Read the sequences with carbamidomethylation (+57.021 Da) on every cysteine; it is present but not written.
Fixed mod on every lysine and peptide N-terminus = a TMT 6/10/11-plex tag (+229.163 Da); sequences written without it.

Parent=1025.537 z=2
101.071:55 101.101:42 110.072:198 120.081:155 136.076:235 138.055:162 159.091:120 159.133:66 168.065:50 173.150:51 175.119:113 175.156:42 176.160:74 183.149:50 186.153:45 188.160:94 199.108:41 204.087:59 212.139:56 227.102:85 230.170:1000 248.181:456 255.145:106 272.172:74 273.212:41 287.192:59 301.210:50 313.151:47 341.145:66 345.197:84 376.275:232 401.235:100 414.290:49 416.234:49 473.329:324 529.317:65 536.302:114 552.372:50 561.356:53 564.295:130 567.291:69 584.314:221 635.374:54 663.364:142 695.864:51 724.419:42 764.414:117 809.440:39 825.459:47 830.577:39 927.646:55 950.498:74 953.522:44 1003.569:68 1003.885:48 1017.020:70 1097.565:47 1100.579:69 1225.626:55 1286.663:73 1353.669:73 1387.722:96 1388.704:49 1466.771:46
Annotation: {"175.119": "y1", "272.172": "y2", "584.314": "y6", "825.459": "y8", "953.522": "y9", "1100.579": "y10", "1286.663": "y11", "1387.722": "y12", "287.192": "b1", "401.235": "b2", "564.295": "b3", "663.364": "b4", "764.414": "b5", "950.498": "b6", "1097.565": "b7", "1225.626": "b8", "1353.669": "b9", "1466.771": "b10", "255.145": "y2-NH3", "567.291": "y6-NH3", "536.302": "a3", "635.374": "a4", "1017.020": "precursor-NH3++", "313.151": "int. PGSA", "101.071": "immonium Q", "120.081": "immonium F", "136.076": "immonium Y", "159.091": "immonium W", "230.170": "whole tag"}
Peptide call: GNYVTWFQQIPGSAPR - high
PTMs: only the fixed ones | Theoretical neutral mass: 2049.0635 Da | Matched intensity: 54% | Backbone bonds with an ion: 12 of 15 | Neutral mass: 2049.059 Da | Termini: one end was not made by the enzyme | Order taken from the database: P11-A14

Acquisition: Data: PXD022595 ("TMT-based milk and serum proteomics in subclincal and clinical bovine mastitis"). The sample was sourced from Bos taurus. Experimental condition: material: serum. Digested with trypsin. Instrument | Q Exactive.